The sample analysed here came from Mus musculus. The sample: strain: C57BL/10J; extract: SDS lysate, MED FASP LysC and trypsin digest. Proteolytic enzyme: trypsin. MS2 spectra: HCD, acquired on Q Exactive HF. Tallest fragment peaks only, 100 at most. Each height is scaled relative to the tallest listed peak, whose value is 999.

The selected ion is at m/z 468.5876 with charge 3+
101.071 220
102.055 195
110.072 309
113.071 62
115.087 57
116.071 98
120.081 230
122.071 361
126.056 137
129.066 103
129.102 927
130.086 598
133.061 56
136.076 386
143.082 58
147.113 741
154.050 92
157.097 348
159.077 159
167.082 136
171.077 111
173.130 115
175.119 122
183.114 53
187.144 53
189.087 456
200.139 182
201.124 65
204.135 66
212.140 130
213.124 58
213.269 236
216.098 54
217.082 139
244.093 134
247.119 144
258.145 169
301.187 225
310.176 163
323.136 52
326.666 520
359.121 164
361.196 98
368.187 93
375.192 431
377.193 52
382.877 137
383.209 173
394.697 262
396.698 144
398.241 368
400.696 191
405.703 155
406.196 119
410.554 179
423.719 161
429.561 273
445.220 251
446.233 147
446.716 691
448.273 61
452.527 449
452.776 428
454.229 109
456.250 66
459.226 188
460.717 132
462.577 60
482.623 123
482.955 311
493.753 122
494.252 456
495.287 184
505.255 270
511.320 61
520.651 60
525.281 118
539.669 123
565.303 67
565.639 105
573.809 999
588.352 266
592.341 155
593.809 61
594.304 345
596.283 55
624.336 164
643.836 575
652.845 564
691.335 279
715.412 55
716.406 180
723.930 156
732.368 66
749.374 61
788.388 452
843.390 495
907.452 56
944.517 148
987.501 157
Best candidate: VGTPTRPCPPPPGK
ID confidence: 0.99
Molecular formula: C62H102N18O17S; Theoretical neutral mass: 1402.7391 Da; Precursor error: +1.3 ppm; Matched intensity: 35%
Identified fragments: 129.102 = a2, 130.086 = y1-NH3, 147.113 = y1, 157.097 = b2, 204.135 = y2, 258.145 = b3, 301.187 = y3, 382.877 = y11(3+), 383.209 = y11(3+)+i, 398.241 = y4, 446.233 = b9-H2O(2+), 446.716 = b9-NH3(2+), 456.250 = b5, 462.577 = parent-H2O(3+), 495.287 = y5, 525.281 = y10(2+), 565.303 = y11-NH3(2+), 573.809 = y11(2+), 592.341 = y6, 624.336 = y12(2+), 643.836 = y13-H2O(2+), 652.845 = y13(2+)